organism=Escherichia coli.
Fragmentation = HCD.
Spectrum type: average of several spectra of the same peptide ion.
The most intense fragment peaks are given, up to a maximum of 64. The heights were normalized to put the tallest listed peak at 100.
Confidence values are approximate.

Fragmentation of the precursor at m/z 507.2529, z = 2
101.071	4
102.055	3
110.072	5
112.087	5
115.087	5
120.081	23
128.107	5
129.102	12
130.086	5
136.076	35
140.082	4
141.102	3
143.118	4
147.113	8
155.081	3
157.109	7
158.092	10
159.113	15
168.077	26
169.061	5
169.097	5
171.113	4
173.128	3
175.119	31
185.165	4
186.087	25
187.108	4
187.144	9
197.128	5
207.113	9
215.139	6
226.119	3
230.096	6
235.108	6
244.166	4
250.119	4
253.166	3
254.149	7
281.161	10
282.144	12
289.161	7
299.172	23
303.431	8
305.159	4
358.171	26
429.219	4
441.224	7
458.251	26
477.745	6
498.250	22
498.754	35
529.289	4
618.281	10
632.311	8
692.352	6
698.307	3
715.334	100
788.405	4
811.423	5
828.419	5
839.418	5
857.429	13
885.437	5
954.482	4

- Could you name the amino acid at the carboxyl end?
  R, that is, arginine.

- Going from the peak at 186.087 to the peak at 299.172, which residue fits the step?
  The difference is 113.085, which corresponds to leucine or isoleucine (L/I), residue mass 113.084.

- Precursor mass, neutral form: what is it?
  A neutral mass of 1012.491 Da follows from (m/z − 1.00728) × 2.

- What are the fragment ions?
  175.119 → y1 +R
458.251 → y3 +PW
618.281 → y4 +C(cam)
715.334 → y5 +P
358.171 → y5 2+
828.419 → y6 +I
885.437 → y7 +G
186.087 → b2 +QG
299.172 → b3 +I
157.109 → y1-H2O
441.224 → y3-NH3
698.307 → y5-NH3
168.077 → b2-H2O
169.061 → b2-NH3
281.161 → b3-H2O
282.144 → b3-NH3
101.071 → a1
158.092 → a2
498.250 → precursor-H2O 2+
143.118 → internal GI-CO
171.113 → internal GI
112.087 → imm(R-NH3)

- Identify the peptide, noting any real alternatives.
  {"QGIPC(cam)PWR": 0.99}

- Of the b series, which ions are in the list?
  b2 and b3.

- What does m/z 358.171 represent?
  m/z 358.171 represents y5 2+, namely the last 5 residues (PCPWR), charge 2+.

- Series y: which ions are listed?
  y1, y3, y4, y5, y6 and y7.